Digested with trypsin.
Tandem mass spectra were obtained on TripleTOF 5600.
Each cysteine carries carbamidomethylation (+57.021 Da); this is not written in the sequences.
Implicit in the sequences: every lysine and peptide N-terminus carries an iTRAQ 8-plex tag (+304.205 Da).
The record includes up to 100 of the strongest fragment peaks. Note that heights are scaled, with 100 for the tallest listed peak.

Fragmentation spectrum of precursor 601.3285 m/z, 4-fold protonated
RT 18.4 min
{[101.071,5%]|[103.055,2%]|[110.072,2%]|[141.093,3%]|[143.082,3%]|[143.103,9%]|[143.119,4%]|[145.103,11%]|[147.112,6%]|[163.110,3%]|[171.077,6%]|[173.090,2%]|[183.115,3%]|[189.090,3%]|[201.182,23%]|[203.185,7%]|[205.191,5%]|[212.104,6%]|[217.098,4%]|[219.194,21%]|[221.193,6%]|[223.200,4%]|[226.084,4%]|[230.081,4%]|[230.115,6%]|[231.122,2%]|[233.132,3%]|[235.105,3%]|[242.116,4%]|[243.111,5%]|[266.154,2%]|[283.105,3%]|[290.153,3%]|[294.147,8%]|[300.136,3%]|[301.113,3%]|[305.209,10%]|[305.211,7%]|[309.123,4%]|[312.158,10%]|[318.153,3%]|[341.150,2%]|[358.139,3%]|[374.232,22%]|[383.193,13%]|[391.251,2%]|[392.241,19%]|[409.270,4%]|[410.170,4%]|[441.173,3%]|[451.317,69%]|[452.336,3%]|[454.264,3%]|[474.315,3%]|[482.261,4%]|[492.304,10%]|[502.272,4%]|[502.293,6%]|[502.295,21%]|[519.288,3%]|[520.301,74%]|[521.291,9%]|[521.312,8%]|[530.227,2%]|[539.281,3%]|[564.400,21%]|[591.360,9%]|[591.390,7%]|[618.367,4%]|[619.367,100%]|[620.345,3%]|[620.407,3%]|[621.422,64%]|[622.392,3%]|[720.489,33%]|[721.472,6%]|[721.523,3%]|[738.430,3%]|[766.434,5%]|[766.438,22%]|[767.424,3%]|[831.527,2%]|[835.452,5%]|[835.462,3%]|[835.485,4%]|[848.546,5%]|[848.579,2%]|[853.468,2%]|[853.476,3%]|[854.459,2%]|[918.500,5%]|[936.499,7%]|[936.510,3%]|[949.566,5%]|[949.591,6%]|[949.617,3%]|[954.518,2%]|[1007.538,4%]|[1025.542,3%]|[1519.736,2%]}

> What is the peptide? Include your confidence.
SQVFSTAADNQTQVGIK
Assignment confidence: near certain, 99%

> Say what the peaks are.
imm(Q) = 101.071; internal AA = 143.082; internal TA = 173.090; internal QT-H2O = 212.104; internal QT = 230.115; internal FS = 235.105; internal ADN = 301.113; cleaved tag = 305.211; b1 = 392.241; y1 = 451.317; a2 = 492.304; b2-H2O = 502.293; b2 = 520.301; y2 = 564.400; b3 = 619.367; y3 = 621.422; y4 = 720.489; b4 = 766.438; y5-NH3 = 831.527; b5-H2O = 835.462; y5 = 848.546; b5 = 853.476; b6-H2O = 936.510; y6 = 949.591; b6 = 954.518; b7-H2O = 1007.538; b7 = 1025.542

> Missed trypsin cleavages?
No missed sites.

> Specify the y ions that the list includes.
y1, y2, y3, y4, y5 and y6.